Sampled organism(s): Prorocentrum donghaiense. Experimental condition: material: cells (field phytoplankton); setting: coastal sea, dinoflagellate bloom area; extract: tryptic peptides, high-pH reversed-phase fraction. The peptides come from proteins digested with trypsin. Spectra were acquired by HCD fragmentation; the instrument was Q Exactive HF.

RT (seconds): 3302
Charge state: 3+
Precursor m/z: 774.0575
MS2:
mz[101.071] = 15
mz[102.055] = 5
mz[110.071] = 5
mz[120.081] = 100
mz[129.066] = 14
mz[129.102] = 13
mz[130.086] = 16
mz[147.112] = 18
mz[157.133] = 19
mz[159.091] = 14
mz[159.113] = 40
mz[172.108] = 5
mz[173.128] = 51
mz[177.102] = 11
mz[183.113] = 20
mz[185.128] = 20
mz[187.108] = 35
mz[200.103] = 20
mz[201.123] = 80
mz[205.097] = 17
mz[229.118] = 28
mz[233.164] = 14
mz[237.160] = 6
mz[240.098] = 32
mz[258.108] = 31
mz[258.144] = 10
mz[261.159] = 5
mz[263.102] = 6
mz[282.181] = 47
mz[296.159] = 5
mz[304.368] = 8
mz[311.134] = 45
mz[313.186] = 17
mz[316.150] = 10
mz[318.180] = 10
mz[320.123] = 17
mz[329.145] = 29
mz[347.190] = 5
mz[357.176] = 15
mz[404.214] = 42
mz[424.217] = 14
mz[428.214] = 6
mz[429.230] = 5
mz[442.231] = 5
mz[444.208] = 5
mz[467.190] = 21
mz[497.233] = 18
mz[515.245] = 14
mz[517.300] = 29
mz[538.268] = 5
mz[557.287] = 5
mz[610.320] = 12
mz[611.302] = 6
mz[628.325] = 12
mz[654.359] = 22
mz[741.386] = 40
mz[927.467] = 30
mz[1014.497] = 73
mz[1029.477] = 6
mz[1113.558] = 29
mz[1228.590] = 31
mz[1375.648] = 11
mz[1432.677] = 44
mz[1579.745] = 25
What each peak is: 147.112 y1 | 347.190 y3 | 404.214 y4 | 517.300 y5 | 654.359 y6 | 741.386 y7 | 927.467 y8 | 1014.497 y9 | 1113.558 y10 | 1228.590 y11 | 1375.648 y12 | 1432.677 y13 | 1579.745 y14 | 201.123 b2 | 429.230 b4 | 557.287 b5 | 628.325 b6 | 129.102 y1-H2O | 130.086 y1-NH3 | 258.144 y2-H2O | 183.113 b2-H2O | 282.181 b3-H2O | 610.320 b6-H2O | 611.302 b6-NH3 | 173.128 a2 | 129.066 GA internal | 157.133 AL-CO internal | 159.113 SV-CO internal | 172.108 QA-CO internal | 177.102 FG-CO internal | 185.128 AL internal | 187.108 SV internal | 200.103 QA internal | 205.097 FG internal | 229.118 VE internal | 233.164 LF-CO internal | 240.098 EQ-H2O internal | 258.108 EQ internal | 261.159 LF internal | 263.102 FD internal | 311.134 EQA-H2O internal | 313.186 QAL internal | 316.150 SVE internal | 318.180 LFG internal | 320.123 GFD internal | 329.145 EQA internal | 357.176 VEQ internal | 428.214 VEQA internal | 444.208 SVEQ internal | 467.190 FGFD internal | 101.071 immonium Q | 102.055 immonium E | 110.071 immonium H | 120.081 immonium F | 159.091 immonium W
Sequences that fit:
1) ISVEQALFGFDVSWSHLGAEK [99%]
Theoretical neutral mass: 2319.1535 Da | Error: -1.2 ppm | Explained intensity: 94% | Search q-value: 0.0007